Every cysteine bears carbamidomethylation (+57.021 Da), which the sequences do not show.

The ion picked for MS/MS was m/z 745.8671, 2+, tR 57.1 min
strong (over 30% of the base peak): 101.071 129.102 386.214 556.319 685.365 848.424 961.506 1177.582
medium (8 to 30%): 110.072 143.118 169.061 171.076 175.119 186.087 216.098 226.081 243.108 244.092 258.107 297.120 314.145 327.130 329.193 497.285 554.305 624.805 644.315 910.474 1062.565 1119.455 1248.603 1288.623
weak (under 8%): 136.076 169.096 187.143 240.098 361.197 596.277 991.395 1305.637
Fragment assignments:
* 101.071 = immonium Q
* 136.076 = immonium Y
* 169.061 = b2-NH3
* 175.119 = y1
* 186.087 = b2
* 216.098 = internal-QD-CO
* 243.108 = internal-NQ
* 244.092 = internal-QD
* 297.120 = b3-NH3
* 314.145 = b3
* 329.193 = y3
* 386.214 = y4
* 556.319 = y6
* 644.315 = y12-H2O++
* 685.365 = y7
* 848.424 = y8
* 961.506 = y9
* 1062.565 = y10
* 1177.582 = y11
* 1288.623 = y12-NH3
* 1305.637 = y12
ID: ANQDTIYEGIGGPR 0.99
Monoisotopic mass: 1489.7161 Da | Share of listed intensity explained: 67% | Backbone bonds with an ion: 10 of 13 | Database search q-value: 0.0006 | Protein match: Collagen alpha-1(V) chain (COL5A1, P20908) | Measured neutral mass: 1489.720 Da | Specificity: one end was not made by the enzyme | Residues the ladder does not order: A1-N2, G9-I10, G12-P13

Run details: The sample originates from Homo sapiens. Frozen tumor tissue digested with trypsin; label-free nanoLC-MS/MS on Ultimate 3000 RSLC with EASY-Spray C18 50 cm column coupled to Q Exactive Plus, data-dependent top-15 HCD acquisition. The sample: material: tumor tissue; clinical group: adamantinomatous craniopharyngioma. The digestion used trypsin. Instrument used: Q Exactive Plus. Fragmentation used: HCD.